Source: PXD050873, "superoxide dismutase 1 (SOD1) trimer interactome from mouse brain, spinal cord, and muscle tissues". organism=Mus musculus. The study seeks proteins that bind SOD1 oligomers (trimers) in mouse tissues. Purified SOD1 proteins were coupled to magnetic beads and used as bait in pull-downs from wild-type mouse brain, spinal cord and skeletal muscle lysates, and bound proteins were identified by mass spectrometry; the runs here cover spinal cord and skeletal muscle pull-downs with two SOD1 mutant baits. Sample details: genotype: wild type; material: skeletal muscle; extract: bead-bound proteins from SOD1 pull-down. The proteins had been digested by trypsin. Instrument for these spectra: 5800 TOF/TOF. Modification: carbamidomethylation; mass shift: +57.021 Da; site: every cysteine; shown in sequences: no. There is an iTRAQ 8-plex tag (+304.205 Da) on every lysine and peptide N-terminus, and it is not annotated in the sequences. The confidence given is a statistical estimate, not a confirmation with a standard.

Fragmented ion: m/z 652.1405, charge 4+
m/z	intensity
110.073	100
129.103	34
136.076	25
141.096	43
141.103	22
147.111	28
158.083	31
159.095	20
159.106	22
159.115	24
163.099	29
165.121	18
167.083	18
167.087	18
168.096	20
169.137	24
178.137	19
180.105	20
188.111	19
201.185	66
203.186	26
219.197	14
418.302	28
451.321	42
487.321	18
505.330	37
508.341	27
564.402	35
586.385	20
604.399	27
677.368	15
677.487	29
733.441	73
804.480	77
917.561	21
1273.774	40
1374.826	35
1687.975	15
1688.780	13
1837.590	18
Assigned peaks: 451.321: y1 +K | 508.341: y2 +G | 1273.774: y6 | 1374.826: y7 +T | 418.302: b1 +L | 505.330: b2 +S | 604.399: b3 +V | 733.441: b4 +E | 804.480: b5 +A | 917.561: b6 +L | 487.321: b2-H2O | 586.385: b3-H2O
Possible sequences:
1. LSVEALNSLTGEFKGK, high, 99%
Modified residues: only the fixed ones | Explained intensity: 37% | Cleavages seen: 10 of 15 | Source protein: Creatine kinase M-type (Ckm, P07310) | Position in protein: 157-172